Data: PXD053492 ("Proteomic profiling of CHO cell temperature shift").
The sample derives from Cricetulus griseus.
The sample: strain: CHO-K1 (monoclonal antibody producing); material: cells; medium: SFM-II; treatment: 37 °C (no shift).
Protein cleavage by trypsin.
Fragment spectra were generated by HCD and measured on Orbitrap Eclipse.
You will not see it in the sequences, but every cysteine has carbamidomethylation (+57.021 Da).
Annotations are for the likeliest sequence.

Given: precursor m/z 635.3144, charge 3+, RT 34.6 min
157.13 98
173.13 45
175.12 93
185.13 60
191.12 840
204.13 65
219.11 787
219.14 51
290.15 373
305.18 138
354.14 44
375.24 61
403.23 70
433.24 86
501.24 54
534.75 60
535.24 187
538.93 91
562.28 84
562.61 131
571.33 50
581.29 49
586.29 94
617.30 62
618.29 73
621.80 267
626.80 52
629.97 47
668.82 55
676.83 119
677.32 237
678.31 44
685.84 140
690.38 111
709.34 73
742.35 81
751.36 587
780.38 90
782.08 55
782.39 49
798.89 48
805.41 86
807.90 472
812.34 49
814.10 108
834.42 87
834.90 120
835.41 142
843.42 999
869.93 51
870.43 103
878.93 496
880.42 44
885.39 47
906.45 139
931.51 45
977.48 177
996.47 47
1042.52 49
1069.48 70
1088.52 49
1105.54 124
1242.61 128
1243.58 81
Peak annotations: 204.13 is y2+; 305.18 is y3+; 433.24 is y4+; 562.28 is y5+; 690.38 is y6+; 805.41 is y7+; 906.45 is y8+; 977.48 is y9+; 1105.54 is y10+; 1242.61 is y11+; 621.80 is y11++; 685.84 is y12++; 751.36 is y13++; 807.90 is y14++; 538.93 is y14+++; 843.42 is y15++; 878.93 is y16++; 586.29 is y16+++; 219.11 is b2+; 290.15 is b3+; 403.23 is b4+; 1088.52 is y10-NH3+; 676.83 is y12-H2O++; 677.32 is y12-NH3++; 742.35 is y13-H2O++; 798.89 is y14-H2O++; 834.42 is y15-H2O++; 834.90 is y15-NH3++; 869.93 is y16-H2O++; 191.12 is a2+; 375.24 is a4+; 157.13 is int(AL-CO); 185.13 is int(AL); 835.41 is y15-NH3++ isotope; 870.43 is y16-H2O++ isotope
Interpretation: FAALMQHQATDKEQTGK 99%
Modifications: none; Precursor error: -2.3 ppm; Bonds covered: 15 of 16; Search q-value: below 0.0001; Precursor neutral mass: 1902.921 Da; Order not fixed by the main ion series: G16-K17